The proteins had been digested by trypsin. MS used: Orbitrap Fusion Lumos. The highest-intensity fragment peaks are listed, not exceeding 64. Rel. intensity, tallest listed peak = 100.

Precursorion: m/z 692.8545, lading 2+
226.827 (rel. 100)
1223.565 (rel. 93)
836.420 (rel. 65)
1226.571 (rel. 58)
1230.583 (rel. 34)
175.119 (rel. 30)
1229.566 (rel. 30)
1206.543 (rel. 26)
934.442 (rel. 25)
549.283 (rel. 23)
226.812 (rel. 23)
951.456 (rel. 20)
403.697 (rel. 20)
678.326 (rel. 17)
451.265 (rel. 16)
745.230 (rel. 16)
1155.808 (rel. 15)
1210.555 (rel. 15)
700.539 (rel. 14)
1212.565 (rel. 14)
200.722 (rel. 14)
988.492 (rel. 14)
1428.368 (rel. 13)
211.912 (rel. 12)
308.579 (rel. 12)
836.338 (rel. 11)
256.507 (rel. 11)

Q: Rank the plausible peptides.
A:
1. [TMTpro]-EN[Deamidated]EQQYIR, very strong, 99%

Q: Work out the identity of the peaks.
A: [(175.119, "y1"), (451.265, "y3"), (549.283, "b2"), (678.326, "b3"), (836.420, "y6"), (934.442, "b5"), (951.456, "y7")]

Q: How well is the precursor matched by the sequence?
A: Calc. m/z 692.8550, error -0.8 ppm.

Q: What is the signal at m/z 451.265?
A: m/z 451.265: y3, the last 3 residues (YIR), charge 1+.

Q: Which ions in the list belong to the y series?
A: y1, y3, y6 and y7.

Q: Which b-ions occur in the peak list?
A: b2, b3 and b5.